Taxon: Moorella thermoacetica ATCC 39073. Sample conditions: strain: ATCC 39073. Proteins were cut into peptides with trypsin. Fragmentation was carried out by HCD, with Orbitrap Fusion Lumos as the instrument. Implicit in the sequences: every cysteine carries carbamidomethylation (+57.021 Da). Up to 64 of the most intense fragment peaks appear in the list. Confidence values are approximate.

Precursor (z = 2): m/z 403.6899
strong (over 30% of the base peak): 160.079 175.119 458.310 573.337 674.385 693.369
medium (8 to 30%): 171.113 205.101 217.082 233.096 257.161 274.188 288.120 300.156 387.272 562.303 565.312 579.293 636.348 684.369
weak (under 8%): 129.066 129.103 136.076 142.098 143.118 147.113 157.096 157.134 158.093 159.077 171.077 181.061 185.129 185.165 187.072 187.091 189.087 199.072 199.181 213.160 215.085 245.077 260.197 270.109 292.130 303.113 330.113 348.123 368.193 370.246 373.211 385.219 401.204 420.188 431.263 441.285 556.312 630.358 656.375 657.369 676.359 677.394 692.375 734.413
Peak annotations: 217.082 = a2+, 562.303 = y5+, 431.263 = y4+, 348.123 = a3+, 147.113 = y1+, 129.103 = y1-H2O+, 245.077 = b2+, 260.197 = y2+
First choice: DEMGNLK (probable)
Modifications: none | Calculated mass: 805.3640 Da | Precursor error: +1.5 ppm | Matched intensity: 5% | Bond coverage: 4 of 6 | Observed mass: 805.365 Da
Apparently also in the isolation window: MTDAIVR (2+, m/z 403.22): 175.119 = y1+, 233.096 = b2+, 274.188 = y2+, 387.272 = y3+, 458.310 = y4+, 573.337 = y5+, 674.385 = y6+